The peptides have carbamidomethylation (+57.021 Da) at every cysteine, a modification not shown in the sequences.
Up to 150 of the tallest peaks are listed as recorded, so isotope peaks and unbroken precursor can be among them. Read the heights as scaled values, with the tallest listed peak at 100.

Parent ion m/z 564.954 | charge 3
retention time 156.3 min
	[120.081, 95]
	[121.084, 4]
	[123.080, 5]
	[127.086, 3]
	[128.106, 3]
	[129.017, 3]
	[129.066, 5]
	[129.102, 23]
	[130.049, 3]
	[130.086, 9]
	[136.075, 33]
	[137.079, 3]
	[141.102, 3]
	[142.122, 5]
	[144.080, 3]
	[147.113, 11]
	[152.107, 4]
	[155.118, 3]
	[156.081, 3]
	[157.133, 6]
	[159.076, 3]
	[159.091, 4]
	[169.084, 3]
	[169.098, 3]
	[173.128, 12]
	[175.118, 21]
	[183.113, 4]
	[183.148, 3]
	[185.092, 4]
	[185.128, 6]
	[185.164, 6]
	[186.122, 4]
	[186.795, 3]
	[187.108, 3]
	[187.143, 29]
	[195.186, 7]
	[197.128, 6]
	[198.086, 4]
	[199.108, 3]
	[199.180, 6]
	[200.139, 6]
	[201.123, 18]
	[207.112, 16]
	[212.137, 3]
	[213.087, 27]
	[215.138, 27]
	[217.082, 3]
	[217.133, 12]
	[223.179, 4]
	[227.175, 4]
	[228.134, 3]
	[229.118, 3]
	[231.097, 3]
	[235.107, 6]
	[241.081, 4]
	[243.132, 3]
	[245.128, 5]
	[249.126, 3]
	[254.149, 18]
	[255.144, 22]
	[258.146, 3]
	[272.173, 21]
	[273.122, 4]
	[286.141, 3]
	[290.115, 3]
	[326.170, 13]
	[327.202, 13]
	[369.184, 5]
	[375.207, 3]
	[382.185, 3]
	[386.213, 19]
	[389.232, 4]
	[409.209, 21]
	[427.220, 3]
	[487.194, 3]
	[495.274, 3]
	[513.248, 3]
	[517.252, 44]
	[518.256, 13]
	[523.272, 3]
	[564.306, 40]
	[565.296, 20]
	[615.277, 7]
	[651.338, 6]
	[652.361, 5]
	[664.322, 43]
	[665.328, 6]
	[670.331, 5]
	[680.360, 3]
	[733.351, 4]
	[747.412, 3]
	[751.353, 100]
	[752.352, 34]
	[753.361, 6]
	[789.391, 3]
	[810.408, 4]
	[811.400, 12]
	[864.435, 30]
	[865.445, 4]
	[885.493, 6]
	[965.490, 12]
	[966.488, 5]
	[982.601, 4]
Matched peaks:
m/z 175.118: y1+
m/z 272.173: y2+
m/z 386.213: y3+
m/z 517.252: y4+
m/z 664.322: y5+
m/z 751.353: y6+
m/z 864.435: y7+
m/z 965.490: y8+
m/z 215.138: b2+
m/z 615.277: b6+
m/z 255.144: y2-NH3+
m/z 369.184: y3-NH3+
m/z 733.351: y6-H2O+
m/z 197.128: b2-H2O+
m/z 254.149: b3-H2O+
m/z 811.400: b8-H2O+
m/z 187.143: a2+
m/z 159.076: int(TG)
m/z 173.128: int(LS-CO)
m/z 183.113: int(LS-H2O)
m/z 185.092: int(PD-CO)
m/z 201.123: int(LS)
m/z 207.112: int(SF-CO)
m/z 213.087: int(PD)
m/z 229.118: int(DL)
m/z 235.107: int(SF)
m/z 290.115: int(TGM)
m/z 326.170: int(PDL)
m/z 427.220: int(PDLT)
m/z 120.081: Imm-F
m/z 121.084: Imm-F isotope
m/z 518.256: y4+ isotope
m/z 665.328: y5+ isotope
m/z 752.352: y6+ isotope
m/z 753.361: y6+ 2nd isotope
m/z 865.445: y7+ isotope
m/z 966.488: y8+ isotope
Leading candidate: LTGMPDLTLSFMNPR
Certainty: 0.99
Modified residues: none; Formula: C74H121N19O22S2; Share of listed intensity explained: 64%; Bonds covered: 10 of 14; From protein: AP-3 complex subunit mu-2 (Ap3m2, Q8R2R9); Species: Mus musculus; Stretches of unproven order: L1-T2, G3-D6

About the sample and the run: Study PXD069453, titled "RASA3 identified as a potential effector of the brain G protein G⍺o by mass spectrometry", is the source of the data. Organism: Mus musculus. Sample details: material: whole brain lysate immunoprecipitate; treatment: anti-Gαo IP, GTPγS; dose: 100 µM nucleotide; extract: gel plug in-gel tryptic digest. The digesting enzyme was trypsin. Measured on Q Exactive Plus (HCD).